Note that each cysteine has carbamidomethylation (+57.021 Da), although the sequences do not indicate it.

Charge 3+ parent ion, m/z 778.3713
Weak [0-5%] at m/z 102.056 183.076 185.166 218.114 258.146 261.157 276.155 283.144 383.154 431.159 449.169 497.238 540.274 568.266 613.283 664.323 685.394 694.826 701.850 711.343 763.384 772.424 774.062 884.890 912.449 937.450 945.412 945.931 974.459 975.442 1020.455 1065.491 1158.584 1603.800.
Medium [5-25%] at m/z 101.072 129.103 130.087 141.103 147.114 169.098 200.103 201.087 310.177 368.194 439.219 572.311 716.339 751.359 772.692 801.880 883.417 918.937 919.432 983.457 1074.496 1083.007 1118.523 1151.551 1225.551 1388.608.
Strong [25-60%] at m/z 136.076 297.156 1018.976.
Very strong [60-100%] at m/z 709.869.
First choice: PAQAEAYTIYCQNRVEYEK [high]
Bonds covered: 14 of 18 | Protein: SUMO-conjugating enzyme UBC9 (UBE2I, P63279) | Species: Homo sapiens | Order taken from the database: C11-V15
Matched peaks: 136.076 [imm(Y)]; 297.156 [b3]; 1018.976 [y16++]; 141.103 [a2]; 169.098 [b2]; 919.432 [y14++ iso1]; 983.457 [y15++]; 1118.523 [y18++]; 147.114 [y1]; 801.880 [y12++]; 751.359 [y11++]; 883.417 [b15++]; 1083.007 [y17++]; 1074.496 [y17-NH3++]; 918.937 [y14++]; 200.103 [internal AQ]; 129.103 [y1-H2O]; 368.194 [b4]; 101.072 [imm(Q)]; 439.219 [y3]; 201.087 [internal AE]; 130.087 [y1-NH3]; 1388.608 [y10]; 772.692 [precursor-NH3+++]; 1225.551 [y9]; 568.266 [b6]; 102.056 [imm(E)]; 1020.455 [b17-H2O++]; 183.076 [internal AE-H2O]; 694.826 [y10++]; 497.238 [b5]; 974.459 [y15-H2O++]; 258.146 [y2-H2O]; 613.283 [y9++]; 276.155 [y2]

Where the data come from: The biological source of the sample is Homo sapiens. Sample conditions: material: colorectal tissue, microdissected cells (FFPE); clinical group: adenoma. Fragmentation type: HCD.